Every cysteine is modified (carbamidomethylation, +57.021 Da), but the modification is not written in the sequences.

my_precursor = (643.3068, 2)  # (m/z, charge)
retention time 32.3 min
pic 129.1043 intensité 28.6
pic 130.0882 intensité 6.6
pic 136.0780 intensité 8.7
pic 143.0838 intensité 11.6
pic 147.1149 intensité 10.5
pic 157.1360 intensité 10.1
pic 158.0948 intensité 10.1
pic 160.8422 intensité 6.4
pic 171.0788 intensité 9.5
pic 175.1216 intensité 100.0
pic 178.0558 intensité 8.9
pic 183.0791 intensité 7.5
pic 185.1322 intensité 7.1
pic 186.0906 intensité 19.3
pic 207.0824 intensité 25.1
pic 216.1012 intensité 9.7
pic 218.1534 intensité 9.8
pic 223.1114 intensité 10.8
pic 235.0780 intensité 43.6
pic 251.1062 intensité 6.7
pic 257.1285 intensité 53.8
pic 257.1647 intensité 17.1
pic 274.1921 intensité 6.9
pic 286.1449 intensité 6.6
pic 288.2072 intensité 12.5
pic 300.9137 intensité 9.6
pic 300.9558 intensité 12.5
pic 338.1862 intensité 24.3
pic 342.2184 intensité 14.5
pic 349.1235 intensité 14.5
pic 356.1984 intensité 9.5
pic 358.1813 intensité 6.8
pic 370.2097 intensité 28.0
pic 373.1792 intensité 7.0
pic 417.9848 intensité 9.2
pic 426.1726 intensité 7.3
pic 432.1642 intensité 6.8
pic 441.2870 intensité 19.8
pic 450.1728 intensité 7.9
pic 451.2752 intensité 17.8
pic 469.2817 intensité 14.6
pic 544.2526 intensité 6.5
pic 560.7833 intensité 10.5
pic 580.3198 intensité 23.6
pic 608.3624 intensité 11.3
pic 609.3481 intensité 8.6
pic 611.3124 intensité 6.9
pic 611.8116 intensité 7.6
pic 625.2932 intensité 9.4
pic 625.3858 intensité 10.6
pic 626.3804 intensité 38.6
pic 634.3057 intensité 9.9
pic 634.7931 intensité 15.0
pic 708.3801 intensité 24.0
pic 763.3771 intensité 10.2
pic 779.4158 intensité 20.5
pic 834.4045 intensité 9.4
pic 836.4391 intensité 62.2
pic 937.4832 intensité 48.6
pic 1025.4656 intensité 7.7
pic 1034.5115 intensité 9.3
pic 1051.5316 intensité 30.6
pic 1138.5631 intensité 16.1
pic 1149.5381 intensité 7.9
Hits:
1. M(ox)SNTGAQELYR, 99%
Modified residues: oxidation on M1
Molecular formula: C52H84N16O20S
Calculated monoisotopic mass: 1284.5769 Da
Precursor error: +17.3 ppm
Explained intensity: 57%
Bonds covered: 10 of 10
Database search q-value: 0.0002
Protein: Ribosomal protein S18-alanine N-acetyltransferase (rimI, A0AAW9K952)
Protein positions: 155-165
Taxon: Carnobacterium maltaromaticum
What each peak is:
m/z 175.1216: y1
m/z 338.1862: y2
m/z 451.2752: y3
m/z 580.3198: y4
m/z 708.3801: y5
m/z 779.4158: y6
m/z 836.4391: y7
m/z 937.4832: y8
m/z 1051.5316: y9
m/z 1138.5631: y10
m/z 235.0780: b2
m/z 349.1235: b3
m/z 450.1728: b4
m/z 158.0948: y1-NH3
m/z 1034.5115: y9-NH3
m/z 560.7833: y10-H2O++
m/z 171.0788: b2-CH4SO
m/z 432.1642: b4-H2O
m/z 207.0824: a2
m/z 634.3057: precursor-H2O++
m/z 634.7931: precursor-NH3++
m/z 216.1012: NT internal
m/z 257.1285: GAQ internal
m/z 136.0780: imm(Y)

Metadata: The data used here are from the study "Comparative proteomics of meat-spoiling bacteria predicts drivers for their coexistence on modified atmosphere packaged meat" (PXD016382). The sample: material: bacterial cells; medium: meat simulation medium; time: exponential growth phase. Enzyme used for proteolysis: trypsin. For these measurements the instrument was Q Exactive HF-X and fragmentation was done by HCD.